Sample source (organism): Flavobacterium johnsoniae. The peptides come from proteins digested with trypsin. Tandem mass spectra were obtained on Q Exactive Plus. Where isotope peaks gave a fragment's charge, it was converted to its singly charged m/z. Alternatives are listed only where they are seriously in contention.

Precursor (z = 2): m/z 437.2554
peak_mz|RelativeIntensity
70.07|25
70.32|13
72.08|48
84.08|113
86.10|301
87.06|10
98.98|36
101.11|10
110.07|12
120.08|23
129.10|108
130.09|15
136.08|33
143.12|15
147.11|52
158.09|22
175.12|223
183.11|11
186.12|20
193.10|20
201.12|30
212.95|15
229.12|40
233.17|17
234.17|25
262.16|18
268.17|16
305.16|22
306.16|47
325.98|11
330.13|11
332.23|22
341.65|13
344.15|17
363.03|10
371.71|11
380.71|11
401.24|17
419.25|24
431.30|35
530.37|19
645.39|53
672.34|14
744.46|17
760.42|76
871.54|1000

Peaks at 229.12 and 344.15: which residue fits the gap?
The gap equals 115.03 and corresponds to aspartate (D), which has a residue mass of 115.03.

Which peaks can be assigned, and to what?
86.10 Imm-L/I; 84.08 Imm-K-NH3; 129.10 y1-H2O; 760.42 y6; 645.39 y5; 147.11 y1; 72.08 Imm-V; 229.12 b2; 431.30 y3; 201.12 a2; 332.23 y2; 530.37 y4; 344.15 b3; 130.09 y1-NH3; 371.71 y6-H2O++; 380.71 y6++; 330.13 internal DDV; 101.11 Imm-K

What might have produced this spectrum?
1) LDDVVK[Carbamidomethyl]K, probable

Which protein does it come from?
Tail-specific protease (BKM63_08145, A0A1J7CML4), residues 322 to 328; number of other genes with the same peptide: 1.

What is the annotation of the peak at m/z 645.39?
m/z 645.39 is labelled y5, which refers to the last 5 residues (DVVKK), charge 1+.

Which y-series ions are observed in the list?
y1, y2, y3, y4, y5 and y6.